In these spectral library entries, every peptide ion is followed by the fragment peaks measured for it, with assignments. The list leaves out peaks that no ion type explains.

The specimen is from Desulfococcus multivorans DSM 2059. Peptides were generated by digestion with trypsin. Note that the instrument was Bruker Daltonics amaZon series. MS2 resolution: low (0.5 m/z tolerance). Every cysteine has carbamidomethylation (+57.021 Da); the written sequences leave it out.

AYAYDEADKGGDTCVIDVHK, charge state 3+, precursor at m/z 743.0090
306.1	80	b(3)
383.2	187	y(3)
486.4	242	y(8)^2+
498.3	124	y(4)
600.8	74	y(11)^2+
611.4	194	y(5)
679.3	92	b(13)^2+
710.7	83	y(6)
808.9	85	b(15)^2+
822.9	130	y(15)^2+
865.4	100	b(16)^2+
880.3	220	y(16)^2+
899.3	118	b(8)
923.0	140	b(17)^2+
961.9	262	y(17)^2+
972.5	78	b(18)^2+
997.3	999	y(18)^2+
1041.3	266	b(19)^2+
1256.5	75	b(12)
Conf.: near certain, 99%

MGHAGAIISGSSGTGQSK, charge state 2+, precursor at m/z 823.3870
234.0	48	y(2)
326.0	82	b(3)
397.1	55	b(4)
419.2	89	y(4)
520.2	57	y(5)
525.2	94	b(6)
577.3	109	y(6)
578.3	48	y(6) isotope
620.3	38	b(7)-18
638.3	587	b(7)
664.4	124	y(7)
665.5	38	y(7) isotope
729.9	699	y(16)^2+
750.4	91	b(17)^2+
751.4	637	y(8) or b(8)
790.4	41	y(9)-18
808.4	461	y(9)
809.4	202	y(9) isotope
814.5	999	precursor-18^2+
838.4	118	b(9)
895.5	717	y(10)
982.5	69	b(11)
1008.6	575	y(11)
1052.5	48	b(12)-17
1069.5	127	b(12)
1070.5	49	b(12) isotope
1121.7	80	y(12)
1227.7	47	b(14)
1228.8	39	b(14) isotope
1249.6	62	y(14)
1250.5	39	y(14) isotope
1412.7	77	b(16)
Conf.: near certain, 99%

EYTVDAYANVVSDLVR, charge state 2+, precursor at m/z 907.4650
475.2	224	b(4)-18
502.4	312	y(4)
589.4	999	y(5)
661.3	313	b(6)-18
679.2	195	b(6)
688.4	318	y(6)
901.5	837	y(8)
972.6	758	y(9)
1126.7	154	b(10)
1135.6	217	y(10)
1136.8	138	y(10) isotope
1207.6	182	b(11)-18
1225.7	188	b(11)
1226.6	176	b(11) isotope
1321.7	190	y(12)
1540.5	491	b(14)
1621.8	340	b(15)-18
1639.7	223	b(15)
Conf.: near certain, 99%